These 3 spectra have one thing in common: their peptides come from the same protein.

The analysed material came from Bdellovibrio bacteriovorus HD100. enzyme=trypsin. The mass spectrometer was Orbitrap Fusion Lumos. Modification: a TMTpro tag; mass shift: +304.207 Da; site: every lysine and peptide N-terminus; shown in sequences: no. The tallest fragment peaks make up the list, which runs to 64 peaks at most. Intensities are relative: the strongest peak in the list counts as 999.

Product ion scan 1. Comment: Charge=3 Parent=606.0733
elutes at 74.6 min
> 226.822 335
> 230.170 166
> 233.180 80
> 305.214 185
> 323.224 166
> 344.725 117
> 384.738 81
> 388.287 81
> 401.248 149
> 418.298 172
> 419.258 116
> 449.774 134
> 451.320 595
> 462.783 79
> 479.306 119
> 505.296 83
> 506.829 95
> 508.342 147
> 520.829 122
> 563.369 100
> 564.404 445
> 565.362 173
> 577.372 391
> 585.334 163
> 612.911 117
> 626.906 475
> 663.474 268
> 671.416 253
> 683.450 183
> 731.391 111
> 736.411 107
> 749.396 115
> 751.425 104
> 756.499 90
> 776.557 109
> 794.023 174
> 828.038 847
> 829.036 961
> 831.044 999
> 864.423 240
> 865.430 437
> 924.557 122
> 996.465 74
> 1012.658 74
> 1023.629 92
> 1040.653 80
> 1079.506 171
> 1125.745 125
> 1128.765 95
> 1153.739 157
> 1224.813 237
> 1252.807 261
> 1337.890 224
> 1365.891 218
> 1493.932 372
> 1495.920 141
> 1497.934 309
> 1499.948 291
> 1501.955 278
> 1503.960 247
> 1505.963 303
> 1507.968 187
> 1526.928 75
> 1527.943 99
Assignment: NLRPVGVLVLK - 0.99
Ions assigned:
- intact tag, 305.214
- b3 2+, 344.725
- b4-NH3 2+, 384.738
- b1, 419.258
- y1, 451.320
- b6-NH3 2+, 462.783
- b7 2+, 520.829
- y2, 564.404
- b8 2+, 577.372
- b9 2+, 626.906
- y3, 663.474
- b3-NH3, 671.416
- b10 2+, 683.450
- y4, 776.557
- b6-NH3, 924.557
- a7, 1012.658
- b7-NH3, 1023.629
- b7, 1040.653
- a8, 1125.745
- y8, 1128.765
- b8, 1153.739
- a9, 1224.813
- b9, 1252.807
- a10, 1337.890
- b10, 1365.891

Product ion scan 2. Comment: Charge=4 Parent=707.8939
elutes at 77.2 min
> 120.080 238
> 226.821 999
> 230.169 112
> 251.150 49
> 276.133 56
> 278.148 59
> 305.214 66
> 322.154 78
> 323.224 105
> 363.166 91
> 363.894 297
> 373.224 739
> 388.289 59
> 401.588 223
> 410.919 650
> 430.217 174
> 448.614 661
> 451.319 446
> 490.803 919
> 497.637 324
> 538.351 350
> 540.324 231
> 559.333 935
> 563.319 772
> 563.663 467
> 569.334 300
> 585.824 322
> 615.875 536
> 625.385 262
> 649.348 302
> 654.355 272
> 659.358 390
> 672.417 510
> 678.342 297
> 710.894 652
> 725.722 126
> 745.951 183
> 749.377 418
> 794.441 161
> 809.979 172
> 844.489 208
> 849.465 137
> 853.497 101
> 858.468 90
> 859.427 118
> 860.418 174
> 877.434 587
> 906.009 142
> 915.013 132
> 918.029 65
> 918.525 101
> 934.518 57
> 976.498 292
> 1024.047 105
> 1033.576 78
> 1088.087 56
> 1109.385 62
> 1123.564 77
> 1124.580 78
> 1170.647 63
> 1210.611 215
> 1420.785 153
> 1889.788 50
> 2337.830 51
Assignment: DKQHLLFQSFVQADSSITR - 0.99
Ions assigned:
- immonium F, 120.080
- HL internal, 251.150
- FQ internal, 276.133
- intact tag, 305.214
- FQS internal, 363.166
- b4 3+, 373.224
- b5 3+, 410.919
- y8-H2O 2+, 430.217
- b6 3+, 448.614
- b3 2+, 490.803
- b7 3+, 497.637
- b8 3+, 540.324
- b4 2+, 559.333
- y5, 563.319
- b9 3+, 569.334
- b5 2+, 615.875
- b6 2+, 672.417
- y6, 678.342
- b7 2+, 745.951
- y7, 749.377
- b8 2+, 809.979
- b9-H2O 2+, 844.489
- b9 2+, 853.497
- y8-H2O, 859.427
- y8, 877.434
- b10-H2O 2+, 918.029
- b10-NH3 2+, 918.525
- y9, 976.498
- y10, 1123.564
- y11, 1210.611
Likely co-fragmented peptide: ATGDIATVHHLPPTLM(ox)AQWYFGDASSK [z=5] - y1 451.319, y2 538.351, y3 625.385, b4 649.348, b7 934.518, b8 1033.576, b9 1170.647, b11 1420.785

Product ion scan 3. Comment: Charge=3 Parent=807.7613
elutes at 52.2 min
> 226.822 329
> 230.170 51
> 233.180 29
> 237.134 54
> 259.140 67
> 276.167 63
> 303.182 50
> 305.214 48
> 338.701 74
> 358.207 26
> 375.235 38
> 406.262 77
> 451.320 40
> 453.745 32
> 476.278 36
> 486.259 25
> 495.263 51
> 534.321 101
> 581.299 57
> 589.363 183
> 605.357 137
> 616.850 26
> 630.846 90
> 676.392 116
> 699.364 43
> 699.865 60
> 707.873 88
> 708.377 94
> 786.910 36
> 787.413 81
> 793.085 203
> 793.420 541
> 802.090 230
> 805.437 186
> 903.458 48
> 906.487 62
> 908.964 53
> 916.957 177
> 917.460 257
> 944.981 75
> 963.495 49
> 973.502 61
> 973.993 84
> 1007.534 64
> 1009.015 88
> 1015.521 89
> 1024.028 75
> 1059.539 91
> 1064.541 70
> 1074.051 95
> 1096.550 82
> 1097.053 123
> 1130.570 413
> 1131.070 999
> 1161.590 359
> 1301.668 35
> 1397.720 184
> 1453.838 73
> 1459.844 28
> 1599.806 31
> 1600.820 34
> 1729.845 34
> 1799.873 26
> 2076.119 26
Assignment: TQAAETTPRPTMNELTVTR - 0.99
Ions assigned:
- y2-NH3, 259.140
- y2, 276.167
- intact tag, 305.214
- y3-NH3, 358.207
- y3, 375.235
- b1, 406.262
- y4, 476.278
- b2, 534.321
- y10 2+, 581.299
- y5, 589.363
- b3, 605.357
- b9 2+, 630.846
- b4, 676.392
- y12-NH3 2+, 699.364
- y12-NH3 2+ M+1, 699.865
- y12 2+, 707.873
- y12 2+ M+1, 708.377
- b12-NH3 2+, 786.910
- prec-NH3 3+, 802.090
- b5, 805.437
- b6, 906.487
- y16 2+, 908.964
- b14 2+, 916.957
- b14 2+ M+1, 917.460
- y8, 963.495
- b15 2+, 973.502
- b7, 1007.534
- b16-NH3 2+, 1015.521
- b16 2+, 1024.028
- y9, 1064.541
- y10, 1161.590
- y12-NH3, 1397.720
- y14-NH3, 1599.806
- y14-NH3 M+1, 1600.820

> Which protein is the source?
Sensory/regulatory protein RpfC (Bd0596, Q6MQ84).

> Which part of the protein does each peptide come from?
NLRPVGVLVLK (178-188), DKQHLLFQSFVQADSSITR (694-712), TQAAETTPRPTMNELTVTR (768-786).

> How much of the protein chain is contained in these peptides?
Of the 909 residues in the protein, the peptides cover 49, or 5%.